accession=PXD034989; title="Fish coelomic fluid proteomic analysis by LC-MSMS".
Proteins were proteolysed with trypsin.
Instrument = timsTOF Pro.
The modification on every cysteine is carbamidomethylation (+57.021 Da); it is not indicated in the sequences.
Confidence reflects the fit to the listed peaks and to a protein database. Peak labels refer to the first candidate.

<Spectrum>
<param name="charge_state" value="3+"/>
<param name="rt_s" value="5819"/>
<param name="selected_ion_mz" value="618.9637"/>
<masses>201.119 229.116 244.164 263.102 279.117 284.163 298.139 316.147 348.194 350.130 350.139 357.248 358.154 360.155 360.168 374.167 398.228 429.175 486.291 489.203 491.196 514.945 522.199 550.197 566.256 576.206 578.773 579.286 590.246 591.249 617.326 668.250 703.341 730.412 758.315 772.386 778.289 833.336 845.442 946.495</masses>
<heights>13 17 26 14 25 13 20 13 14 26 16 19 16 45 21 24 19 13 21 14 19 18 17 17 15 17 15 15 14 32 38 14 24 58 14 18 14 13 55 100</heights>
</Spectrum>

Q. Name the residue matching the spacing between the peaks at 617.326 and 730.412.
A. Observed difference: 113.086. Matching residue: leucine or isoleucine (L/I). Residue mass: 113.084.

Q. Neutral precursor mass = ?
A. It is 1853.869 Da, since (m/z − 1.00728) × 3 gives that value.

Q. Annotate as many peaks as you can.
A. y2 = 244.164; y3 = 357.248; y4 = 486.291; y5 = 617.326; y6 = 730.412; y7 = 845.442; y8 = 946.495; b2 = 229.116; b3 = 360.155; b7-H2O = 778.289; a2 = 201.119; int(MF) = 279.117; int(DSI-H2O) = 298.139; int(DSI) = 316.147; int(FSD) = 350.130

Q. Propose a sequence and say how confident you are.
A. DLMFSDSITDLMELPK (prob. 0.99)